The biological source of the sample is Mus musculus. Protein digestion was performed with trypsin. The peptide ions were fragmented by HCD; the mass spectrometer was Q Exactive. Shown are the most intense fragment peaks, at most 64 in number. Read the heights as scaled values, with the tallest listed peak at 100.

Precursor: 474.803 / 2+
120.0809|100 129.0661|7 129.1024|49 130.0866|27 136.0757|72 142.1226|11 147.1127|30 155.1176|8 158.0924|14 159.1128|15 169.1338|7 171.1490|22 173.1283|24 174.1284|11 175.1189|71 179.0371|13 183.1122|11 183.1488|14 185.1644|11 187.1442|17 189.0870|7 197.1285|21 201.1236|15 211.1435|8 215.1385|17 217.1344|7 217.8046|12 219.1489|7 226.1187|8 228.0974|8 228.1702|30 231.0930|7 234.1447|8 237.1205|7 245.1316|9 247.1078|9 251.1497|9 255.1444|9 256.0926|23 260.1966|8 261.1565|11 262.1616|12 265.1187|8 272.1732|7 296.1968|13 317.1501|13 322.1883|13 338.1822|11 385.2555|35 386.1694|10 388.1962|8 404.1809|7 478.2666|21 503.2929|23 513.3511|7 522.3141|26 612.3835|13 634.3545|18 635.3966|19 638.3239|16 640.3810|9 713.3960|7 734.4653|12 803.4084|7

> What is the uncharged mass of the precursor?
That works out to 947.591 Da: (m/z − 1.00728) × 2.

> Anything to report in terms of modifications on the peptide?
None to report.

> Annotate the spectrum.
175.1189,y1 +R
385.2555,y3 +PL
522.3141,y4 +H
635.3966,y5 +L
734.4653,y6 +V
215.1385,b2 +LT
158.0924,y1-NH3
197.1285,b2-H2O
296.1968,b3-H2O
187.1442,a2

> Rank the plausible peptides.
LTVLHPLR (0.99)

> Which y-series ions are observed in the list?
y1, y3, y4, y5 and y6.

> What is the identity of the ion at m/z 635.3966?
That's y5 at m/z 635.3966, in other words the last 5 residues (LHPLR), charge 1+.

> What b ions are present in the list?
b2.